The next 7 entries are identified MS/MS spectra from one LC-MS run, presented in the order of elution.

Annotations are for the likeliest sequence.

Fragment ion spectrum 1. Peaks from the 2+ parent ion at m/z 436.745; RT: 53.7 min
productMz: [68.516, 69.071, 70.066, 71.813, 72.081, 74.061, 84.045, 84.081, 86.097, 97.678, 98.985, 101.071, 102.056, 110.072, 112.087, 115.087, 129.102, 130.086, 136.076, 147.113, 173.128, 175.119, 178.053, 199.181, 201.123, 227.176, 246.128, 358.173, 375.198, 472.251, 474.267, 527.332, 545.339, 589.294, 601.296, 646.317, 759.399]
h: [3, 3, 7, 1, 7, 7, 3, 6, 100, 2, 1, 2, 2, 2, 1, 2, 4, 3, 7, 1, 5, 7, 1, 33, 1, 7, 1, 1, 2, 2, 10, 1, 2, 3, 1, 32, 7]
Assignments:
y_1	175.12
y_3	375.20
y_4	474.27
y_5	589.29
y_6	646.32
y_7	759.40
b_2	227.18
y_3-NH3	358.17
a_2	199.18
immonium V	72.08
immonium E-H2O	84.05
immonium L/I	86.10
immonium E	102.06
immonium R-NH3	112.09
Match: ILGDVAER (secure)
Elemental formula: C37H65N11O13 | Calculated monoisotopic mass: 871.4763 Da | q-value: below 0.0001 | Species: Leishmania tarentolae | Stretches of unproven order: A6-E7

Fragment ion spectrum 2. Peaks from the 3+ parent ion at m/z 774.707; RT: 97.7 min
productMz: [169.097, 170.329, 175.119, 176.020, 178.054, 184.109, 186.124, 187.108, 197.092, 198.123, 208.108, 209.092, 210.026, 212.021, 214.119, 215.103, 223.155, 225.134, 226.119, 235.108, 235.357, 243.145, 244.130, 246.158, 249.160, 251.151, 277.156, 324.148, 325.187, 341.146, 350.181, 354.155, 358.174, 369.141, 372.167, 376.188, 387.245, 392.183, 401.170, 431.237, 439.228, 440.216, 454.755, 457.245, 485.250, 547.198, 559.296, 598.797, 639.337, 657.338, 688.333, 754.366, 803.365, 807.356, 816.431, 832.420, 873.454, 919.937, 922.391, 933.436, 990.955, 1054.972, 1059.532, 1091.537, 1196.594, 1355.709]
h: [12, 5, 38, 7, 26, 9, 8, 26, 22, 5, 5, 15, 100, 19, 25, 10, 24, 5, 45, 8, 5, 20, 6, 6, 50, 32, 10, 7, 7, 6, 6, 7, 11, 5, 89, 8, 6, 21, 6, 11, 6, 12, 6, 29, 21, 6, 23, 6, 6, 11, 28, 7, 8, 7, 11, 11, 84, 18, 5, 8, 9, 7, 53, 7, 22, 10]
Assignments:
y_1	175.12
y_2	246.16
y_4	431.24
y_5	559.30
y_6	688.33
y_7	816.43
y_8	873.45
y_9	1059.53
y_10	1196.59
y_10 2+	598.80
y_13 2+	803.37
y_15 2+	933.44
y_16 2+	990.96
b_2	214.12
b_4	457.25
b_7	832.42
b_2-NH3	197.09
b_3-NH3	325.19
b_4-H2O	439.23
b_4-NH3	440.22
a_2	186.12
internal NKD	358.17
internal DFI	376.19
internal IDY	392.18
internal DYMH	547.20
Match: VNKDFIDYMHWGKEQGQAR (secure)
Elemental formula: C103H152N30O30S | Calculated monoisotopic mass: 2321.1011 Da | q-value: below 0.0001 | Species: Leishmania tarentolae | Stretches of unproven order: V1-N2, F5-I6, Y8-M9, G16-Q17

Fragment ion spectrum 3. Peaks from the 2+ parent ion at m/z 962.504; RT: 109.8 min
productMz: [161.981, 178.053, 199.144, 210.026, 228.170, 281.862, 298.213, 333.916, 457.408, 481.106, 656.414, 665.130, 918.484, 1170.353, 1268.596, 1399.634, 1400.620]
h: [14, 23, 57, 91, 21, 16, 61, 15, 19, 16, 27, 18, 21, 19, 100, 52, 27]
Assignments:
y_10	1268.60
y_11	1399.63
b_2	199.14
b_3	298.21
b_6	656.41
internal VK	228.17
Match: VVVVKMPFQSTEFEQR (probable)
Elemental formula: C87H138N22O25S | Calculated monoisotopic mass: 1922.9924 Da | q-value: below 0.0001 | Species: Leishmania tarentolae | Stretches of unproven order: V4-K5, P7-R16

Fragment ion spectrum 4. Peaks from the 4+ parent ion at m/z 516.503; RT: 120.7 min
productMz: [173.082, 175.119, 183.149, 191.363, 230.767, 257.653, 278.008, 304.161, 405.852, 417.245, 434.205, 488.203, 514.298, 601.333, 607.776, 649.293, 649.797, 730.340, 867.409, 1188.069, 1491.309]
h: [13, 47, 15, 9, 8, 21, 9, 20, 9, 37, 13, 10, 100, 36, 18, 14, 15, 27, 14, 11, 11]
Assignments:
y_1	175.12
y_2	304.16
y_3	417.25
y_4	514.30
y_4 2+	257.65
y_5	601.33
b_4	488.20
b_6	730.34
b_7	867.41
b_7 2+	434.21
b_10 2+	607.78
b_11-H2O 2+	649.29
b_11-NH3 2+	649.80
Match: SRDEIEHFAETFSPIER (secure)
Elemental formula: C90H135N25O31 | Calculated monoisotopic mass: 2061.9756 Da | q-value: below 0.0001 | Species: Leishmania tarentolae | Stretches of unproven order: S1-E4, I5-E6, F8-E10, T11-F12

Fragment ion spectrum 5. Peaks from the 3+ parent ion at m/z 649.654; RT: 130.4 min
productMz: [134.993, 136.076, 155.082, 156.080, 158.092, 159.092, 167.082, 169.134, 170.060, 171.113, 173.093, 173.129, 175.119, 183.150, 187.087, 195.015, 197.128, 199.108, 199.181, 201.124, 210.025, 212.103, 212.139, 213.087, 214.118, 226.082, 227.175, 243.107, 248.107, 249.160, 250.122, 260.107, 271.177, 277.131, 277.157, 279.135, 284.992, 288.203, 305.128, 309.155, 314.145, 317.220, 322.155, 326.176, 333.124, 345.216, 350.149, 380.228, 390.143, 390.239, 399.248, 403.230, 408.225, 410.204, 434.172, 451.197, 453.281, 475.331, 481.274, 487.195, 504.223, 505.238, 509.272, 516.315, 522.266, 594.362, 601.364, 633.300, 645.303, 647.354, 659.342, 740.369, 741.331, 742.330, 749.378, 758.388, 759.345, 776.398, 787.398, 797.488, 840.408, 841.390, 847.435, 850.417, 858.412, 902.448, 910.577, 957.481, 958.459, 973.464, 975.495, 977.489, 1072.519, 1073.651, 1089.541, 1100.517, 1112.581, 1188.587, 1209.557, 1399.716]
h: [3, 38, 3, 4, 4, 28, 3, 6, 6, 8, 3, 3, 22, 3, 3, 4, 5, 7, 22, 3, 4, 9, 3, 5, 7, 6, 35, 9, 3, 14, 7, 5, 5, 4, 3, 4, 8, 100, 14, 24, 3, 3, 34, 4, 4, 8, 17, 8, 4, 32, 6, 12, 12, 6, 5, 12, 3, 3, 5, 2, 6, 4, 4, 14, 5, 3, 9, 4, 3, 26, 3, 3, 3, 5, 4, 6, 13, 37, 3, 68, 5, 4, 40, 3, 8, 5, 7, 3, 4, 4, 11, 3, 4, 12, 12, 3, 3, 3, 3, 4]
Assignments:
y_1	175.12
y_2	288.20
y_3	403.23
y_4	516.32
y_5	647.35
y_6	776.40
y_7	847.44
y_8	975.50
y_9	1089.54
b_2	350.15
b_3	451.20
b_5	645.30
b_6	759.35
b_7	858.41
b_9	1100.52
y_1-NH3	158.09
y_2-NH3	271.18
y_6-H2O	758.39
y_8-H2O	957.48
y_8-NH3	958.46
y_9-NH3	1072.52
y_13-NH3 2+	740.37
b_6-H2O	741.33
b_7-H2O	840.41
b_7-NH3	841.39
a_2	322.16
internal TP-CO	171.11
internal TP	199.11
internal PN	212.10
internal NV	214.12
internal NQ	243.11
internal PPN	309.16
internal NQA	314.15
internal PPNV	408.23
internal TPPN	410.20
internal PPNVN	522.27
immonium Y	136.08
immonium W	159.09
Match: WYTPPNVNQAEMLDIR (secure)
Elemental formula: C87H131N23O26S | Calculated monoisotopic mass: 1945.9356 Da | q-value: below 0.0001 | Species: Leishmania tarentolae | Stretches of unproven order: W1-Y2
Apparently also in the isolation window: LLYIPVGAGVLGK (2+), giving b_2 227.18, y_3 317.22, b_3 390.24, y_7 601.36, y_9 797.49, y_10 910.58

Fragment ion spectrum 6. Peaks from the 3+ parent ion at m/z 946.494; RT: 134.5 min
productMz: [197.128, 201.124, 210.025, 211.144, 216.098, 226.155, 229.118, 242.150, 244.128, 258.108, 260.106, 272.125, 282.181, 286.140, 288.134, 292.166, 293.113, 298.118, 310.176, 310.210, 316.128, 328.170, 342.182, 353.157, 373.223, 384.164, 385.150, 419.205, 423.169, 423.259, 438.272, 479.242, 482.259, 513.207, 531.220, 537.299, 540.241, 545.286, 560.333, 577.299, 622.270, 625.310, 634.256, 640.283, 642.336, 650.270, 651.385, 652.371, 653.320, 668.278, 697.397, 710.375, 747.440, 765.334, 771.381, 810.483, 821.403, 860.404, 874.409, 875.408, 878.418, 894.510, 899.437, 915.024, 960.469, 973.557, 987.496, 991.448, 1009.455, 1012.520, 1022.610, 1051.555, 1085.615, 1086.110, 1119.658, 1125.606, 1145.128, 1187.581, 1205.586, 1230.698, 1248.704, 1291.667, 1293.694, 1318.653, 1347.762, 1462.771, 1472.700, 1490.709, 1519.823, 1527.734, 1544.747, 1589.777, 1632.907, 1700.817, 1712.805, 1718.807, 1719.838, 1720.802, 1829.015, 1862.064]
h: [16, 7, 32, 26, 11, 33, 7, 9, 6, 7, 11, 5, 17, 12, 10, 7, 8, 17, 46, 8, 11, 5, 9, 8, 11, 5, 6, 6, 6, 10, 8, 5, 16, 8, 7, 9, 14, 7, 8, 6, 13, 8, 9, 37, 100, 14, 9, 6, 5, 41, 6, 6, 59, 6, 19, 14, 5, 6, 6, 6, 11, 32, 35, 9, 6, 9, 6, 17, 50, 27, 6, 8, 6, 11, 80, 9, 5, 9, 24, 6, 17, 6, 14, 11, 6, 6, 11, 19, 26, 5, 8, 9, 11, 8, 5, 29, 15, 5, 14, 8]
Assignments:
y_2	310.18
y_3	423.26
y_4	537.30
y_6	747.44
y_7	894.51
y_8	1022.61
y_9	1119.66
y_9 2+	560.33
y_10	1248.70
y_11	1347.76
y_12	1462.77
y_13	1519.82
y_14	1632.91
y_16	1829.02
y_16 2+	915.02
y_19 2+	1085.62
b_2	316.13
b_4	531.22
b_5	668.28
b_6	765.33
b_7	878.42
b_8	1009.46
b_10	1205.59
b_11	1318.65
b_13	1490.71
b_14	1589.78
b_15	1718.81
y_2-H2O	292.17
y_10-H2O	1230.70
y_20-H2O 2+	1145.13
b_2-H2O	298.12
b_3-H2O	385.15
b_4-H2O	513.21
b_5-H2O	650.27
b_7-H2O	860.40
b_8-H2O	991.45
b_10-H2O	1187.58
b_13-H2O	1472.70
b_15-H2O	1700.82
b_16-H2O 2+	899.44
a_2	288.13
a_5	640.28
internal PV	197.13
internal VE-CO	201.12
internal PL	211.14
internal SQ	216.10
internal PK	226.16
internal VE	229.12
internal GDV	272.13
internal LGD	286.14
internal MPV	328.17
internal PLM	342.18
internal SQH	353.16
internal PKF	373.22
internal PLNL	438.27
internal HPLM	479.24
internal PVLGD	482.26
internal PLMPVL	651.39
y_19 2+ isotope	1086.11
Match: EWSQHPLMPVLGDVEPKFPLNLYK (secure)
Elemental formula: C134H201N31O35S | Calculated monoisotopic mass: 2836.4622 Da | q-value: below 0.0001 | Species: Leishmania tarentolae | Stretches of unproven order: E1-W2, S3-Q4, P9-V10, P19-L20, Y23-K24

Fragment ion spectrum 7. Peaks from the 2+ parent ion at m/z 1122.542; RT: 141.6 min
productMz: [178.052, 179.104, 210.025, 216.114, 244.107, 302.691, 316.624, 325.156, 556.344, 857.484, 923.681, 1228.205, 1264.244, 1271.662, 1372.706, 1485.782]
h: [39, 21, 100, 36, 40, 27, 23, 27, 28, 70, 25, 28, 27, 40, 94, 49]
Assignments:
y_8	857.48
y_12	1271.66
y_13	1372.71
y_14	1485.78
b_2	244.11
a_2	216.11
Match: GWGEAEEITDAEVGAIEQALR (probable)
Elemental formula: C96H150N26O36 | Calculated monoisotopic mass: 2243.0706 Da | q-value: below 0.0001 | Species: Leishmania tarentolae | Stretches of unproven order: G1-W2, G3-E7, D10-V13, G14-R21

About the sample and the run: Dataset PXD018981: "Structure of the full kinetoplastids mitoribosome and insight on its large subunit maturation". Organisms in this study: Leishmania tarentolae and Trypanosoma cruzi cruzi. Proteolysis was carried out with trypsin. MS/MS on Q Exactive, fragmentation by HCD.